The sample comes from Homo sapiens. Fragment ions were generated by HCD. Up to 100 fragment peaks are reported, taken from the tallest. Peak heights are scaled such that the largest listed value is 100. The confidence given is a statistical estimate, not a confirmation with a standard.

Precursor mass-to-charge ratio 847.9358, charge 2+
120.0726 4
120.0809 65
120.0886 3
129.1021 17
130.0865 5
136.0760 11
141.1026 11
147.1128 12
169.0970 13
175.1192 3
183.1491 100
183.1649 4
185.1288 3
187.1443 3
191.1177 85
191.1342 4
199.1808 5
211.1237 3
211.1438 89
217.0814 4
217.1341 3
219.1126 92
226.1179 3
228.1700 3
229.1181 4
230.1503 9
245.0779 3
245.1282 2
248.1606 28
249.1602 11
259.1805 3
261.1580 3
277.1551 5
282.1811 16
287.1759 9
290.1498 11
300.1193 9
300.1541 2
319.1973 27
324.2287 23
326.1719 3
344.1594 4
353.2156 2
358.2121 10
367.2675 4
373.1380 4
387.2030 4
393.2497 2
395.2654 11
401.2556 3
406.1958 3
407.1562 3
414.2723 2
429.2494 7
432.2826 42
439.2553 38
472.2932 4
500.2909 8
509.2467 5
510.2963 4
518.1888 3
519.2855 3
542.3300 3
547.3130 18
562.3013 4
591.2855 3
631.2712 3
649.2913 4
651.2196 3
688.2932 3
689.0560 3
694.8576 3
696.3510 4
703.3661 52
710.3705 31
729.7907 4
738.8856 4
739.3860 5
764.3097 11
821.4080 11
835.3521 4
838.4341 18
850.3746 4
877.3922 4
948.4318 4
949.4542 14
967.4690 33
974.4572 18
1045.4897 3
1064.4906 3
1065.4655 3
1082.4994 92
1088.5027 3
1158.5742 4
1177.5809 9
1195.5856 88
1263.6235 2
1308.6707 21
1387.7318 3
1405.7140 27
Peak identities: y1 147.1128; y2 248.1606; y3 319.1973; y4 432.2826; y5 547.3130; y6 710.3705; y7 838.4341; y8 967.4690; y9 1082.4994; y10 1195.5856; y11 1308.6707; y12 1405.7140; y12^2 703.3661; y13^2 738.8856; b2 219.1126; b3 290.1498; b4 387.2030; b5 500.2909; y1-H2O 129.1021; y1-NH3 130.0865; y2-H2O 230.1503; y4-H2O 414.2723; y7-NH3 821.4080; y8-H2O 949.4542; y9-H2O 1064.4906; y9-NH3 1065.4655; y10-H2O 1177.5809; y12-NH3^2 694.8576; a2 191.1177; a5 472.2932; int(AP-CO) 141.1026; int(AP) 169.0970; int(PL-CO) 183.1491; int(LA) 185.1288; int(PL) 211.1438; int(DE-CO) 217.0814; int(LD) 229.1181; int(DE) 245.0779; int(APL) 282.1811; int(DLA) 300.1541; int(PLL) 324.2287; int(DEQ) 373.1380; int(APLL) 395.2654; int(QYD) 407.1562; int(FAPL) 429.2494; int(PLLD) 439.2553; F immonium 120.0809; Y immonium 136.0760; y13^2 isotope 739.3860
Top hit: AFAPLLDEQYDLATK
Estimated probability: 99%
Mods: none
Calculated monoisotopic mass: 1693.8563 Da
Error: +0.4 ppm
Share of listed intensity explained: 84%
Backbone bonds with an ion: 13 of 14
Protein match: Golgi phosphoprotein 3 (GOLPH3, Q9H4A6)
Organism: Homo sapiens
Observed mass: 1693.857 Da